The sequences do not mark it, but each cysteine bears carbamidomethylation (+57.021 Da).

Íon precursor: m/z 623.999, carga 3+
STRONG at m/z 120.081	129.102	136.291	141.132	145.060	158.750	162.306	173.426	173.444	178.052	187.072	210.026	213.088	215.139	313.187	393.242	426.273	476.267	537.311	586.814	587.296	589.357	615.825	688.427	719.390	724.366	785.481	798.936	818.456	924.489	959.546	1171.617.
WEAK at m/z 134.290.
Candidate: SGEPSKLPDSSPVLSELK 0.90
PTMs: none
Calculated mass: 1868.9731 Da
Source protein: Serine/threonine-protein kinase Nek2 (Nek2, O35942)
Position in protein: 290-307
Observed mass: 1868.975 Da
Labelled peaks: 129.102 -> y1-H2O, 145.060 -> b2, 313.187 -> int(PSK), 393.242 -> y7++, 426.273 -> int(PSKL), 476.267 -> y4, 589.357 -> y5, 688.427 -> y6, 785.481 -> y7, 798.936 -> y15++, 959.546 -> y9, 1171.617 -> y11

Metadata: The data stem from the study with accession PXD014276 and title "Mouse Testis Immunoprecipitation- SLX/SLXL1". Sample organism: Mus musculus. Immunoprecipitation of SLX/SLXL1 from mouse testis lysate followed by mass spectrometry. Testes from wild type, Slx knockout, Slxl1 knockout and double knockout males were compared to identify interacting proteins. The sample: material: testis lysate; treatment: SLX/SLXL1 antibody immunoprecipitation. Enzymatic digestion was performed using trypsin. For these spectra the fragmentation method was HCD.